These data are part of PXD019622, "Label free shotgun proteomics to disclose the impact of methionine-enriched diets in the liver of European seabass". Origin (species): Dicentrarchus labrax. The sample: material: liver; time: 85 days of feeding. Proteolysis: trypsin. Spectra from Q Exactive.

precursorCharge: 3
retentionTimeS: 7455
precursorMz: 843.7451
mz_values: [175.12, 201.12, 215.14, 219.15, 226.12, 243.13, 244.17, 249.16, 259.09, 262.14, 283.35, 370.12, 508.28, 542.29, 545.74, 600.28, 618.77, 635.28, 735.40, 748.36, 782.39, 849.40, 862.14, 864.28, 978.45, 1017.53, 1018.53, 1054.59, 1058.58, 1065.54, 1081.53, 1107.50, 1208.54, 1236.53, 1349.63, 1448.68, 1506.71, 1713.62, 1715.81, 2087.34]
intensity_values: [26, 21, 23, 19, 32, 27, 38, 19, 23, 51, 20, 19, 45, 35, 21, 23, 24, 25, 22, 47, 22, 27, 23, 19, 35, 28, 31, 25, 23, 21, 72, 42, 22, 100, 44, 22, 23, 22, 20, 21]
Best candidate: FRSEDITEEELVGLM(+15.99)QQFVDK - firm
PTMs: oxidation on M15
Formula: C110H173N27O39S
Theoretical neutral mass: 2528.2105 Da
Bond coverage: 10 of 20
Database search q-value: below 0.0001
From protein: carbonyl reductase (NADPH) (cbr1, A0A1L2DSA5)
Location: 156-176
Precursor neutral mass: 2528.213 Da
Explained peaks:
y2 262.14
y4 508.28
y9 1081.53
b5 635.28
b6 748.36
b7 849.40
b8 978.45
b9 1107.50
b10 1236.53
b10^2 618.77
b11 1349.63
b12 1448.68
y9-CH4SO 1017.53
b9-NH3^2 545.74
a10 1208.54
internal IT 215.14
internal EL 243.13
internal EE 259.09
y9-CH4SO iso1 1018.53